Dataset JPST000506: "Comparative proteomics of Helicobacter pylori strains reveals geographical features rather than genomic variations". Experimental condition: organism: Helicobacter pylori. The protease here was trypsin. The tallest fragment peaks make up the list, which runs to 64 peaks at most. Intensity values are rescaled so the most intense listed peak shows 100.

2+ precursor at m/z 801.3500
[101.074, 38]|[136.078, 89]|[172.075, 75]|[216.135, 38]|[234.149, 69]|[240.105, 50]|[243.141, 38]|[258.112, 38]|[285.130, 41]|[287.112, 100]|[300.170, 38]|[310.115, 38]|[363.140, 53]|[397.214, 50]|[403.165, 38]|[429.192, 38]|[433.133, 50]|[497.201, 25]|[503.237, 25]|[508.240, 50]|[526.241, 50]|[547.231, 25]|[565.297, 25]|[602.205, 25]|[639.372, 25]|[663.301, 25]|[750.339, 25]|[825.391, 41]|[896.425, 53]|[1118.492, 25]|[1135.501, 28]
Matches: {"NGDYQQAGEIEYSK": "90%"}
Elemental formula: C68H100N18O27 | Calculated mass: 1600.7005 Da | Mass error: -9.4 ppm | Intensity explained: 43% | Cleavages seen: 6 of 13 | Taxon: Helicobacter pylori
Peak assignments:
imm Y: 136.08
b2: 172.08
y2-H2O: 216.14
y2: 234.15
y3: 397.21
b4-NH3: 433.13
y4-H2O: 508.24
y4: 526.24
y7: 825.39
y8: 896.43